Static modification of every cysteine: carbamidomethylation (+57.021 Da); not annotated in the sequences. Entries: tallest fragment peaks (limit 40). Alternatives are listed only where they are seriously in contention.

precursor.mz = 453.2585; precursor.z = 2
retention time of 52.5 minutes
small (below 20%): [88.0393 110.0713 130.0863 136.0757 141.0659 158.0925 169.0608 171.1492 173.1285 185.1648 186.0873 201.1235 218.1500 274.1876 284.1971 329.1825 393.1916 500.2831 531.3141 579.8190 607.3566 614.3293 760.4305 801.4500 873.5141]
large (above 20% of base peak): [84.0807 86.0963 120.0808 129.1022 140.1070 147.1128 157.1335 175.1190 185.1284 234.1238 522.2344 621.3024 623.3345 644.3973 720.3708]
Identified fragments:
147.1128 y1
218.1500 y2
531.3141 y4
644.3973 y5
129.1022 y1-H2O
130.0863 y1-NH3
201.1235 y2-NH3
329.1825 y3-H2O
234.1238 a2
84.0807 Imm-K-NH3
86.0963 Imm-L/I
120.0808 Imm-F
Rank 1: NFLK[+56.0262]EAK [probable]
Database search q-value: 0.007

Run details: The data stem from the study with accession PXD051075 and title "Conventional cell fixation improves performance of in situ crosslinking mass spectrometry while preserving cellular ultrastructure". Organisms in this study: Escherichia coli and Homo sapiens. Protein digestion was performed with trypsin. MS instrument: Orbitrap Eclipse | fragmentation: HCD.